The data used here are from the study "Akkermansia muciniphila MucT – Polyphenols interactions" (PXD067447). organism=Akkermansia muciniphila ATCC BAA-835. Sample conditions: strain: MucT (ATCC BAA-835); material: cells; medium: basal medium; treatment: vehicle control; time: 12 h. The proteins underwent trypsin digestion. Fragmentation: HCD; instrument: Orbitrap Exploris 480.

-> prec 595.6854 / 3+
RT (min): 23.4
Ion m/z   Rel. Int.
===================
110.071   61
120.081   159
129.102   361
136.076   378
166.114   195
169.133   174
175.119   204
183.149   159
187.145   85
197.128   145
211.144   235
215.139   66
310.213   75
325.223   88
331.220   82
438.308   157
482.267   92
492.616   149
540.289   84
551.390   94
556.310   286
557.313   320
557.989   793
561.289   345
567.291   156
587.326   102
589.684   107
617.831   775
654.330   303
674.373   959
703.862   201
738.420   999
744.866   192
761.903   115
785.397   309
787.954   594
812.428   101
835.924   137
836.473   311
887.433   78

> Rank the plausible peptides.
LPVKIIGTGSYVPERR, probability 99%

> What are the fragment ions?
m/z 136.076: Y immonium
m/z 166.114: y2++
m/z 169.133: internal PV-CO
m/z 175.119: y1
m/z 183.149: a2
m/z 197.128: internal PV
m/z 211.144: b2
m/z 310.213: b3
m/z 325.223: internal PVK
m/z 331.220: y2
m/z 438.308: b4
m/z 492.616: y13+++
m/z 540.289: y4-NH3
m/z 551.390: b5
m/z 557.313: y4
m/z 557.989: y15+++
m/z 561.289: y10++
m/z 589.684: prec-H2O+++
m/z 617.831: y11++
m/z 674.373: y12++
m/z 738.420: y13++
m/z 787.954: y14++
m/z 836.473: y15++